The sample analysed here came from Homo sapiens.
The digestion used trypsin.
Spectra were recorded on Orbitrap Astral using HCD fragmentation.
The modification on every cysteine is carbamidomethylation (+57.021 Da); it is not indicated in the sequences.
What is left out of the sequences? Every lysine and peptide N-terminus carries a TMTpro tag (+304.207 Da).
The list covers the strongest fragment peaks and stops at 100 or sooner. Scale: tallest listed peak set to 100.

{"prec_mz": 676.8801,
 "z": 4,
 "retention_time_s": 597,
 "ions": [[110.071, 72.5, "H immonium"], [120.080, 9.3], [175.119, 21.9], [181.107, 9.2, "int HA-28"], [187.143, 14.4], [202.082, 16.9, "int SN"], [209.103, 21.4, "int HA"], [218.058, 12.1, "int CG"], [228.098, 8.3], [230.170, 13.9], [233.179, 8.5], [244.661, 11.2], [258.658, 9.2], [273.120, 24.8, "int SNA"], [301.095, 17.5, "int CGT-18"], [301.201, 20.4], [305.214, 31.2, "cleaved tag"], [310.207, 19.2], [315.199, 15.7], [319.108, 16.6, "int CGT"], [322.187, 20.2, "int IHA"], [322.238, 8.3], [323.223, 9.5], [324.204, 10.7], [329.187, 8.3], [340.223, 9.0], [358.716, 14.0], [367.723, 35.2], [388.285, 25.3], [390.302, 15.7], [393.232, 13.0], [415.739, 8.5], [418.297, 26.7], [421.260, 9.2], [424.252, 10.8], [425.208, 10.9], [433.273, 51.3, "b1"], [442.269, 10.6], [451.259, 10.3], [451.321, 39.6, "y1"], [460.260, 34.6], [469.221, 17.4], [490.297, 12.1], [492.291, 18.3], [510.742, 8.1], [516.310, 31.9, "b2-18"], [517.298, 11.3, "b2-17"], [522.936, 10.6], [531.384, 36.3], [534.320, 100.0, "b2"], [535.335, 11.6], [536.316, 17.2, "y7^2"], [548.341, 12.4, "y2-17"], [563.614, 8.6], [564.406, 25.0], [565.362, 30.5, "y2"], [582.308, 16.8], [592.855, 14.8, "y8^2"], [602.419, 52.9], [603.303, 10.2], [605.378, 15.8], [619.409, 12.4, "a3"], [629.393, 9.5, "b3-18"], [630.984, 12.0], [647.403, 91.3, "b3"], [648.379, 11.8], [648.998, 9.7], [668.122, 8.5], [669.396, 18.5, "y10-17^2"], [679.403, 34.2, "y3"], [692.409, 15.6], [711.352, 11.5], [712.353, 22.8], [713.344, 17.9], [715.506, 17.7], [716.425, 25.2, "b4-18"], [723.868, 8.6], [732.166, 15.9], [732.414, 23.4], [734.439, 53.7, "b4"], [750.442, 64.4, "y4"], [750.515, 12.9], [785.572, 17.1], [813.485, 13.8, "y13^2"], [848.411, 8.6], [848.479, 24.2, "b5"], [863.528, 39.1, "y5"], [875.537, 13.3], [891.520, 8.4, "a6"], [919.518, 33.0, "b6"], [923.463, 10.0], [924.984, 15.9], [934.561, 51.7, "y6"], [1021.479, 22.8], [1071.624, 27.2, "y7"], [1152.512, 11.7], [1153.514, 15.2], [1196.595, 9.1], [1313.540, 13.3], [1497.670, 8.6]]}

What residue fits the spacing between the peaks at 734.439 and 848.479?
The gap amounts to 114.040; the matching residue is asparagine (N) at residue mass 114.043.

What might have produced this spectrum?
QTISNACGTIGLIHAIANNK, probability 99%
Further peaks fit a co-eluting peptide: ILALCMGNHELYMR, charge 3, m/z 675.68; its peaks: 175.12 = y1; 469.22 = y3; 531.38 = b2; 582.31 = y4; 602.42 = b3; 711.35 = y5; 715.51 = b4; 848.41 = y6; 875.54 = b5